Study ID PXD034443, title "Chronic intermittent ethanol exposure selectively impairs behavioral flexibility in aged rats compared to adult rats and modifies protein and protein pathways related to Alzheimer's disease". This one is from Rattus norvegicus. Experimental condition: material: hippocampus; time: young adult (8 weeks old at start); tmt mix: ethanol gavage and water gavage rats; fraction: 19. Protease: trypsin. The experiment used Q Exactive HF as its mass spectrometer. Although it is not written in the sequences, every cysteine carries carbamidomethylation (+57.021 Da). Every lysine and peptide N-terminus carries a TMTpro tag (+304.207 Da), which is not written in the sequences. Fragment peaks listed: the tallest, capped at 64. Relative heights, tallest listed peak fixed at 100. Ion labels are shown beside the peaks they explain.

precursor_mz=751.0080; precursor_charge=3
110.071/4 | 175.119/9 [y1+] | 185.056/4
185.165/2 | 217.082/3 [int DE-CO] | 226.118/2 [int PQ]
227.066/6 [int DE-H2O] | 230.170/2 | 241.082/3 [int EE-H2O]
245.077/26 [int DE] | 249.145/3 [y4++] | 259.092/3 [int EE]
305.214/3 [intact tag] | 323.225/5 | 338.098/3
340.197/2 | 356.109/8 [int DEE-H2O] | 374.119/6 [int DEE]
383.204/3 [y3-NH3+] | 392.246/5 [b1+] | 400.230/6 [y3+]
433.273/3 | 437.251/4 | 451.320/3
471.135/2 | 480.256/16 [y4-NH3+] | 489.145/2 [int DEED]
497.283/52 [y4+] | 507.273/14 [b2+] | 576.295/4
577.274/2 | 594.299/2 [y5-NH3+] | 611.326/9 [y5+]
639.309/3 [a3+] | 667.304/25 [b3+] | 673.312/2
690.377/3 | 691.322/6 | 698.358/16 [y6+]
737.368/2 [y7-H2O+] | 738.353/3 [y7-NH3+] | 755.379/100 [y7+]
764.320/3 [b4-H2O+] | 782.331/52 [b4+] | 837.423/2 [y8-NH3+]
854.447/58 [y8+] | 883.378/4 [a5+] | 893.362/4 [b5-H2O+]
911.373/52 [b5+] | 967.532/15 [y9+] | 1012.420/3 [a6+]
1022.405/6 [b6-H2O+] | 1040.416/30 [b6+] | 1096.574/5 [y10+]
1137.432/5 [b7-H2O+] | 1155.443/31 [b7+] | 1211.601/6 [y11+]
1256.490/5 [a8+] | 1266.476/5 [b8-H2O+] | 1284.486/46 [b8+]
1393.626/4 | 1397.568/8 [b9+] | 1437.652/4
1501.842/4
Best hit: SDCDEEDELVGSNPPQR 0.99
Formula: C84[13C]7H144N24[15N]2O38S
Error: -0.4 ppm
Cleavages seen: 15 of 16
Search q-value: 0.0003
Taxon: Rattus norvegicus
Order not shown by the fragments: P15-Q16